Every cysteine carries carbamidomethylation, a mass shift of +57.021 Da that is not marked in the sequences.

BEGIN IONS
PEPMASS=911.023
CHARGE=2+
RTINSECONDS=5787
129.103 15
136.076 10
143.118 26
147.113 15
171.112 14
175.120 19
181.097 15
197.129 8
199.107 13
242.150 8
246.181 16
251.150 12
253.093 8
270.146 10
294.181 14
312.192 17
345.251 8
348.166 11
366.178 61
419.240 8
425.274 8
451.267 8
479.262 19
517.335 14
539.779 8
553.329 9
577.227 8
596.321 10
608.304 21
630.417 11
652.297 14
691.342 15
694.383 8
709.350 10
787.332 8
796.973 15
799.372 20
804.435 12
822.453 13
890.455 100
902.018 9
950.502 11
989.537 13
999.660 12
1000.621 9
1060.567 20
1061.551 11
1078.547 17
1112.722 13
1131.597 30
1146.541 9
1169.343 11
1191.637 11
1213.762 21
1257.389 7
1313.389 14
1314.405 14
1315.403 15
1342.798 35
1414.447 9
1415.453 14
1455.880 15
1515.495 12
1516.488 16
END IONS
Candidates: {"IDHLETIQQLLTAVVK": 0.90}
Elemental formula: C82H141N21O25
Matched intensity: 40%
Bonds covered: 12 of 15
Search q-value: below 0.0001
Source protein: YEATS domain-containing protein 2 (YEATS2, Q9ULM3)
Neutral mass: 1820.031 Da
Order not shown by the fragments: I1-D2, I7-Q8, T12-A13
Matched peaks:
129.10 y1-18
147.11 y1
246.18 y2
345.25 y3
348.17 b3-18
366.18 b3
451.27 a4
479.26 b4
517.34 y5
539.78 b9^2
596.32 b10^2
608.30 b5
630.42 y6
691.34 b6-18
694.38 b12-18^2
709.35 b6
796.97 y14^2
804.44 b7-18
902.02 prec-18^2
950.50 b8
1078.55 b9
1191.64 b10
1213.76 y11
1342.80 y12
1455.88 y13

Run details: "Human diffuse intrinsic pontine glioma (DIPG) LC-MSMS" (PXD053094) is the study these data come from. Species sampled: Homo sapiens. Conditions of this sample: material: anti-Flag immunoprecipitate from whole-cell lysate; extract: Flag affinity pull-down, SDS-PAGE gel bands. The enzyme used for digestion was trypsin. Fragmentation: HCD; instrument: Q Exactive HF.